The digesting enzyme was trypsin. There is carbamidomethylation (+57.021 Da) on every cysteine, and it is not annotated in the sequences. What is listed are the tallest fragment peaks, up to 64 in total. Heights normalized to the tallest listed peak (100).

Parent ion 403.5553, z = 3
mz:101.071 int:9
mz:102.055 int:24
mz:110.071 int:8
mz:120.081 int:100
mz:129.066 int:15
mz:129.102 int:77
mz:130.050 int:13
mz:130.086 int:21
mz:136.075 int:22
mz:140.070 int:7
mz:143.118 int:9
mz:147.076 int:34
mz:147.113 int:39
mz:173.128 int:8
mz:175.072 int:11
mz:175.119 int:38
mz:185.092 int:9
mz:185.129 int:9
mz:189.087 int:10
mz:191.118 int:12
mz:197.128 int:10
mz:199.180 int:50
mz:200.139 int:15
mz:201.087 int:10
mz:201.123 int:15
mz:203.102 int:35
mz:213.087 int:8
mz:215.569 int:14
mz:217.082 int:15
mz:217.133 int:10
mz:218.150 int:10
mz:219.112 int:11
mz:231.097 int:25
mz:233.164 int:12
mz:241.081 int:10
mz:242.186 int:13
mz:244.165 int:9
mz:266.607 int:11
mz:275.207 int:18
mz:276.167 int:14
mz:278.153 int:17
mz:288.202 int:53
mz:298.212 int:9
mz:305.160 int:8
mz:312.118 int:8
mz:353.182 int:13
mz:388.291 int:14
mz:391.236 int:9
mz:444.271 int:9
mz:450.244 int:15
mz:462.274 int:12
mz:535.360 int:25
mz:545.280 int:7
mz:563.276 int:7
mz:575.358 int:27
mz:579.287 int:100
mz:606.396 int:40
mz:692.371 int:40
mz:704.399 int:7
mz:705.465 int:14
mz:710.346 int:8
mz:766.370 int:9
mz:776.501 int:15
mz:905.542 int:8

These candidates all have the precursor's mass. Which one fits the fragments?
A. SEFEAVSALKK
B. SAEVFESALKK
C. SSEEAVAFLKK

SSEEAVAFLKK, choice C. Matched b and y ions by option: 4 for A, 3 for B and 9 for C.

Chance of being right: 99%
Ions assigned: 102.055 (imm. E); 120.081 (imm. F); 129.102 (y1-H2O); 130.086 (y1-NH3); 147.076 (a2); 147.113 (y1); 175.072 (b2); 275.207 (y2); 388.291 (y3); 444.271 (y8-H2O 2+); 535.360 (y4); 606.396 (y5); 705.465 (y6); 776.501 (y7); 905.542 (y8)